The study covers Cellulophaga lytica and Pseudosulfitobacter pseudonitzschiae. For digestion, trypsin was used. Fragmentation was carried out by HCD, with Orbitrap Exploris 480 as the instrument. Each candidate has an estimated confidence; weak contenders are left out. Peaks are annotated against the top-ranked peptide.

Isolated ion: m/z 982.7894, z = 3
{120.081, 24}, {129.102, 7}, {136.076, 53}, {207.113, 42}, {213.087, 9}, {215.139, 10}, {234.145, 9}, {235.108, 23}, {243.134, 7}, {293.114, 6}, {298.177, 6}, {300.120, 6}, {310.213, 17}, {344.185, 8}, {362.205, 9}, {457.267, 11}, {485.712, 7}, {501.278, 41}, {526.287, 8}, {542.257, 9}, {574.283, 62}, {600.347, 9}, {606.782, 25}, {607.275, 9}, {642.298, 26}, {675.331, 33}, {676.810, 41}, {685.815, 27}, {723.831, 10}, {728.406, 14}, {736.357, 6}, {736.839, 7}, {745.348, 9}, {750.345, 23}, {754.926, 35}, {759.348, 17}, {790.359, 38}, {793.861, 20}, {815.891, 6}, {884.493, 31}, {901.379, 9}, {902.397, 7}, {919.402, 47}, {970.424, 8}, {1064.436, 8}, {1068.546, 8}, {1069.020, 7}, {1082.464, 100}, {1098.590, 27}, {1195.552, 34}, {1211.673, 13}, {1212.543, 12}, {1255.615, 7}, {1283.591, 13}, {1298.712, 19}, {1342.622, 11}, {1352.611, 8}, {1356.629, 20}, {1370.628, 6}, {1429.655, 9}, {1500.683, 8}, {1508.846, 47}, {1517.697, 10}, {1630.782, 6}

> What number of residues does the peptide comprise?
It contains 25 residues.

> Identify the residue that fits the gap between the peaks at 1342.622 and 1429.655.
The two peaks differ by 87.033; this matches serine (S), residue mass 87.032.

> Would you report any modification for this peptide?
Modifications to report: none.

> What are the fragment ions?
m/z 234.145: y2+
m/z 362.205: y3+
m/z 574.283: y5+
m/z 675.331: y6+
m/z 790.359: y7+
m/z 919.402: y8+
m/z 1082.464: y9+
m/z 1195.552: y10+
m/z 1342.622: y11+
m/z 1429.655: y12+
m/z 1500.683: y13+
m/z 1356.629: y23++
m/z 235.108: b2+
m/z 723.831: b12++
m/z 1517.697: b13+
m/z 759.348: b13++
m/z 129.102: y1-H2O+
m/z 750.345: b13-H2O++
m/z 793.861: b14-H2O++
m/z 207.113: a2+
m/z 213.087: int PD
m/z 243.134: int EL
m/z 293.114: int YE
m/z 300.120: int PDS
m/z 120.081: immonium F
m/z 136.076: immonium Y

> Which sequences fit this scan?
YAPDSYLQHELEASFIYEDTPDQSK, confident, 99%
Further peaks fit a co-eluting peptide: LTLEPLSLDVGVQVPTQR (2+, m/z 983.06): b2+ 215.139, b4+ 457.267, y4+ 501.278, y5+ 600.347, y6+ 728.406, y8+ 884.493, y10+ 1098.590, y11+ 1211.673, y12+ 1298.712, y14+ 1508.846